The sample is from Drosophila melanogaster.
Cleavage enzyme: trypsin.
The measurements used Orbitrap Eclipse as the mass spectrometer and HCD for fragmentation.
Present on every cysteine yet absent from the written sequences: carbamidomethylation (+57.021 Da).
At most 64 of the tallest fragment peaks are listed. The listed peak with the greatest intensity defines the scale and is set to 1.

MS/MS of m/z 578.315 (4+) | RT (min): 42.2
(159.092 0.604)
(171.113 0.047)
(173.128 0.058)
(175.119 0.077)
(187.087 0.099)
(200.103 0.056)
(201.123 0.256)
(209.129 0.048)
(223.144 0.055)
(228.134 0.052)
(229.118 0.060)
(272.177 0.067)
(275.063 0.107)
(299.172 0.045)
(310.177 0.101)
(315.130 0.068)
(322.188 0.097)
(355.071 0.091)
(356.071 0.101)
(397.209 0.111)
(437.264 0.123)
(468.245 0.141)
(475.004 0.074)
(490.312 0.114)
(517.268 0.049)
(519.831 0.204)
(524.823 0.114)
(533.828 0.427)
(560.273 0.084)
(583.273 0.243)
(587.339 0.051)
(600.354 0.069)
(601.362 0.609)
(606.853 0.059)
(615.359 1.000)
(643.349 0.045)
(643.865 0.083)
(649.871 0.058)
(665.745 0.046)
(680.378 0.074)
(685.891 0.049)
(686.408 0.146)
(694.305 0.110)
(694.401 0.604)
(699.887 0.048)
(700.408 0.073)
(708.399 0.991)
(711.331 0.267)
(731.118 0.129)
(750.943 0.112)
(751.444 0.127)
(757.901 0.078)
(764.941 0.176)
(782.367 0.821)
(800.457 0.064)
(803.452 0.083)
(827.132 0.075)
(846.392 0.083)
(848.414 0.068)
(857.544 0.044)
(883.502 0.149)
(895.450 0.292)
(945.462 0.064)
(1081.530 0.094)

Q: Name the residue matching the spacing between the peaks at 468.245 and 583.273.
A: Observed 115.028, residue mass 115.027, matched to aspartate (D).

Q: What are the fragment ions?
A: y2 +YK = 310.177; y3 +S = 397.209; y4 +A = 468.245; y5 +D = 583.273; y6 +Q = 711.331; y7 +A = 782.367; y8 +I = 895.450; y9 +W = 1081.530; b9++ = 490.312; b10++ +S = 533.828; b11++ +Y = 615.359; b12++ +W = 708.399; b13++ +I = 764.941; b14++ +A = 800.457; y6-NH3 = 694.305; b10-H2O++ = 524.823; b12-NH3++ = 699.887; LG internal = 171.113; AQ internal = 200.103; LN internal = 228.134; AQD internal = 315.130; immonium W = 159.092

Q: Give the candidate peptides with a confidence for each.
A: RLGGLRVLNSYWIAQDASYK, probability 99%

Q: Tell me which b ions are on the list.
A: b9, b10, b11, b12, b13 and b14.